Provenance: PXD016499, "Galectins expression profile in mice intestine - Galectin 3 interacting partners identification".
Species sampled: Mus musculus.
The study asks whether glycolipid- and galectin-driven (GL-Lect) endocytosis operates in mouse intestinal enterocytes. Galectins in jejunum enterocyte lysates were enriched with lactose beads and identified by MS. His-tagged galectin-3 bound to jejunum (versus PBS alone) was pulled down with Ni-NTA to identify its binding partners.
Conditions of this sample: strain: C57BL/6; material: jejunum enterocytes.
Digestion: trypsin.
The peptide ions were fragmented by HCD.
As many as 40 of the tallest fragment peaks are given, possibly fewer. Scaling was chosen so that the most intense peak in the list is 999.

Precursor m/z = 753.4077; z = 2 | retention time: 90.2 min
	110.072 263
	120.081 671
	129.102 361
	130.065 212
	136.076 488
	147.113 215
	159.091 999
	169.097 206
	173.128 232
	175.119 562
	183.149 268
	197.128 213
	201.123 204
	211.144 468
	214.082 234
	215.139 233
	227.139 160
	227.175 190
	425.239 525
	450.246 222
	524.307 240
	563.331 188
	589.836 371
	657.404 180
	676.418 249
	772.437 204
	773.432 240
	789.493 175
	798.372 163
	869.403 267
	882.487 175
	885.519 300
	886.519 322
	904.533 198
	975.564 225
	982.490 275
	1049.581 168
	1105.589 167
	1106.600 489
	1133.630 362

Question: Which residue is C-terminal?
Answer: Arginine (R).

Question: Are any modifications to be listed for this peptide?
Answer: None.

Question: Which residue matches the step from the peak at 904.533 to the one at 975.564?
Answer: Gap 71.031: alanine (A), residue mass 71.037.

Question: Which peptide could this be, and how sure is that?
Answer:
  VSWGTADIIIGFAR (high)

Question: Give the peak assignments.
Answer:
m/z 175.12: y1
m/z 450.25: y4
m/z 563.33: y5
m/z 676.42: y6
m/z 789.49: y7
m/z 904.53: y8
m/z 975.56: y9
m/z 1133.63: y11
m/z 886.52: y8-18
m/z 169.10: b2-18
m/z 120.08: immonium F
m/z 159.09: immonium W

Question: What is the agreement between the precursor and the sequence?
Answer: Referenced to the computed m/z of 753.4092, the error is -2.0 ppm.

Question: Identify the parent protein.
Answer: Matrilysin (Mmp7, Q10738), residues 147 to 160.